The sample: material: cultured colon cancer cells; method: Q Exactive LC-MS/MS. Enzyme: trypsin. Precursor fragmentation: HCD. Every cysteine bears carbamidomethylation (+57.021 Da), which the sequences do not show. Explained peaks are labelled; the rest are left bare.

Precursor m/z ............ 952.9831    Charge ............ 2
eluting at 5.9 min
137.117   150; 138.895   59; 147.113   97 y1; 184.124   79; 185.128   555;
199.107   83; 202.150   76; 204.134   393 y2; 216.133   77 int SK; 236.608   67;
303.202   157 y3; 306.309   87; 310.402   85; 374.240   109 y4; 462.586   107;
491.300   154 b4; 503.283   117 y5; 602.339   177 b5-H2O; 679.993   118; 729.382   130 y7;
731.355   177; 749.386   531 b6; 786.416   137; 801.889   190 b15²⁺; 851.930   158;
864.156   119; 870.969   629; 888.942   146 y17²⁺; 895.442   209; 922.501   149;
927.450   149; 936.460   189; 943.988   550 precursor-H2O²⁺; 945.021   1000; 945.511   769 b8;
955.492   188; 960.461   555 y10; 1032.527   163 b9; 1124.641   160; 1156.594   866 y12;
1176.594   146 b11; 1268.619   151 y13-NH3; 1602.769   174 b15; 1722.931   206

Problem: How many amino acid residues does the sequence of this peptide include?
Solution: A total of 18 residues.

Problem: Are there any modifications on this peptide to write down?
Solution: No modification to report.

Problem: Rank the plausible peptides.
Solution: KFSKEEPVSSGPEEAVGK, 99%

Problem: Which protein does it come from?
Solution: Nucleolar protein 56 (NOP56, O00567), residues 561 to 578.

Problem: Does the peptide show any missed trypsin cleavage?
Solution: 2 left uncut: after K1 and K4.

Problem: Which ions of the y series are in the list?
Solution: y1, y2, y3, y4, y5, y7, y10, y12 and y17.